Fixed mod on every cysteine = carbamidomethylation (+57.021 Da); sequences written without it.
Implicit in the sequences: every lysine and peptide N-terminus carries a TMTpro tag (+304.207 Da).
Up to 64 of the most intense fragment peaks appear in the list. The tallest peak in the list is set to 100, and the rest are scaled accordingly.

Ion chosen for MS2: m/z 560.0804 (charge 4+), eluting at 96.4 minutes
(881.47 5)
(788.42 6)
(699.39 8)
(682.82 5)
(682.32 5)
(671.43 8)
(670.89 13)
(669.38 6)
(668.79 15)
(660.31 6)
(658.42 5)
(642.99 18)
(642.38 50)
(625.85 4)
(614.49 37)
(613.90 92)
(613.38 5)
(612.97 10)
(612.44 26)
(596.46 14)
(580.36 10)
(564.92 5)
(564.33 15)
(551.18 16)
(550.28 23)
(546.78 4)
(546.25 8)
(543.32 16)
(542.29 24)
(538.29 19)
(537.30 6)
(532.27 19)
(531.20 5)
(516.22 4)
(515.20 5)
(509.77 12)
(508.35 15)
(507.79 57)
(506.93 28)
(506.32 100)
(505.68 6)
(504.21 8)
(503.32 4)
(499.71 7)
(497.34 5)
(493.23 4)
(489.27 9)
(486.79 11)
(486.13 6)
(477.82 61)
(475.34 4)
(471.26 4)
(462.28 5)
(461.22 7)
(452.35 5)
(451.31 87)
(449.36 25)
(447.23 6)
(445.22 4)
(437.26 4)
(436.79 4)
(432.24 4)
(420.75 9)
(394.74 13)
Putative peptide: SPEAVLLIVGGGPYEK, 0.99
Mods: only the fixed ones; Molecular formula: C91[13C]14H171N19[15N]4O29; Calculated mass: 2236.2964 Da; Mass error: -1.8 ppm; Bond coverage: 11 of 15; Taxon: Streptomyces formicae; Stretches of unproven order: S1-P2, E3-V5, P13-Y14
Interpreted peaks: 451.31: y1 | 580.36: y2 | 420.75: y4^2+ | 449.36: y5^2+ | 477.82: y6^2+ | 506.32: y7^2+ | 612.44: y9^2+ | 668.79: y10^2+ | 489.27: b2 | 788.42: b5 | 564.33: b8^2+ | 613.90: b9^2+ | 642.38: b10^2+ | 670.89: b11^2+ | 699.39: b12^2+ | 471.26: b2-H2O | 452.35: y1 isotope

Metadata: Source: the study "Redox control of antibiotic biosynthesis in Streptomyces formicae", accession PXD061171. Biological source: Streptomyces formicae. The sample: material: whole-cell biomass; medium: SFM agar; time: 5 days growth. The sample was digested using trypsin. Instrument used: Orbitrap Eclipse. Fragmentation used: CID. Fragments were measured at unit resolution, so match them within 0.5 m/z.